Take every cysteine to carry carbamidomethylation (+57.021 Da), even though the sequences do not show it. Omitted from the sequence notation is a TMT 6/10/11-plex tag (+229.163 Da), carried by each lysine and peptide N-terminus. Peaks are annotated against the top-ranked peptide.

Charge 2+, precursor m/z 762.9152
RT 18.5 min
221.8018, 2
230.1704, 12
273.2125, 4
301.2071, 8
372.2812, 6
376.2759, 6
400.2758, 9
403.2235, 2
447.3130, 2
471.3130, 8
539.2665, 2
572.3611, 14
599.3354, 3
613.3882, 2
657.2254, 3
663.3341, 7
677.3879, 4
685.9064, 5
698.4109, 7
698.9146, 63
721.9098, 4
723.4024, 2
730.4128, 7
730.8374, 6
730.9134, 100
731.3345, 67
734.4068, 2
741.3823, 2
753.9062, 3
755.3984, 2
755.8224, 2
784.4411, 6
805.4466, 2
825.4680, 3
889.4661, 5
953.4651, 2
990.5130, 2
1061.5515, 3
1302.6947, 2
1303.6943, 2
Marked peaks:
* 376.2759 = y1
* 447.3130 = y2
* 741.3823 = y4
* 953.4651 = y6
* 301.2071 = b1
* 400.2758 = b2
* 471.3130 = b3
* 572.3611 = b4
* 784.4411 = b6
* 677.3879 = y4-CH4SO
* 889.4661 = y6-CH4SO
* 990.5130 = y7-CH4SO
* 1061.5515 = y8-CH4SO
* 273.2125 = a1
* 372.2812 = a2
* 730.9134 = p-CH4SO^2
* 753.9062 = p-H2O^2
* 230.1704 = tag ion
Peptide: AVATPDM(ox)M(ox)AK
How sure: almost certain, 99%
Modified residues: oxidation on M7 and oxidation on M8
Elemental formula: C59[13C]8H115N13[15N]2O20S2
Theoretical neutral mass: 1523.8093 Da
Cleavages seen: 7 of 9
Species: Oceanidesulfovibrio marinus
Measured neutral mass: 1523.816 Da
Order not shown by the fragments: P5-D6

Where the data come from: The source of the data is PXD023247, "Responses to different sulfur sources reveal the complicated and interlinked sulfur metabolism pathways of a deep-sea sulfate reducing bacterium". Sample from Oceanidesulfovibrio marinus. The enzyme used for digestion was trypsin. The instrument in this experiment was Q Exactive Plus; ions were fragmented by HCD.